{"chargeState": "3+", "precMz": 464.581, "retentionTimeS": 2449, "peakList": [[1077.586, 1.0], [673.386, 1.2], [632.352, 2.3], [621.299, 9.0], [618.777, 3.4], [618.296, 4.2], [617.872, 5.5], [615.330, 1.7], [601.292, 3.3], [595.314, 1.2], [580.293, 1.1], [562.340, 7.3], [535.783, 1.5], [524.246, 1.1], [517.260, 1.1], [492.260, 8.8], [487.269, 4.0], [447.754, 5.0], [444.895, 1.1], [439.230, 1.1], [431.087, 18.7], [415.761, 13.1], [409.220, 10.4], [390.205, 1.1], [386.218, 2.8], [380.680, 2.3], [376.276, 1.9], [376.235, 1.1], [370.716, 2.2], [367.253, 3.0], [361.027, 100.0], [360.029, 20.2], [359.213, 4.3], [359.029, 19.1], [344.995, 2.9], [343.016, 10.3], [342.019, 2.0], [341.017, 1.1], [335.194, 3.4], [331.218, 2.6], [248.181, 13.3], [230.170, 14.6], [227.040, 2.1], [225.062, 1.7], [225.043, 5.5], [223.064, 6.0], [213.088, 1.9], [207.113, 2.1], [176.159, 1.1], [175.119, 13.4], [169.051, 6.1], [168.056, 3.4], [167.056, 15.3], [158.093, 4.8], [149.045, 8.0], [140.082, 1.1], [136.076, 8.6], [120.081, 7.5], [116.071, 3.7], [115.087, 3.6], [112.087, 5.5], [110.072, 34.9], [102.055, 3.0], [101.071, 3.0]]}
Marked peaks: 175.119 y1, 409.220 y3, 524.246 y4, 621.299 y5, 517.260 y8^2, 359.213 b1, 487.269 b2, 615.330 b3, 386.218 b4^2, 492.260 b6^2, 535.783 b7^2, 158.093 y1-NH3, 331.218 a1, 101.071 immonium Q, 102.055 immonium E, 112.087 immonium R-NH3, 120.081 immonium F, 230.170 cleaved tag
Candidate peptides:
1) (+229.16)-EQQRPDSFR: 99%
Modified residues: a TMT 6/10/11-plex tag on the N-terminus
Elemental formula: C56[13C]4H95N18[15N]O19
Intensity explained: 22%
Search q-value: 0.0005
Protein: Hexose-6-phosphate dehydrogenase/glucose 1-dehydrogenase (H6PD, A0ABI8AH70)

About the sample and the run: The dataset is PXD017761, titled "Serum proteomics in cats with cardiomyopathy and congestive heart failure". The sample material stems from Felis catus. The study looks for serum protein biomarkers of feline primary cardiomyopathy with congestive heart failure. Serum from cats with cardiomyopathy and congestive heart failure, cats with asymptomatic cardiomyopathy and healthy cats was compared by TMT-based quantitative proteomics. Each run is a TMT sixplex pool of five samples plus a pooled internal standard. Recorded for this sample: material: serum. Digestion of the proteins employed trypsin. Tandem mass spectra were obtained on Q Exactive.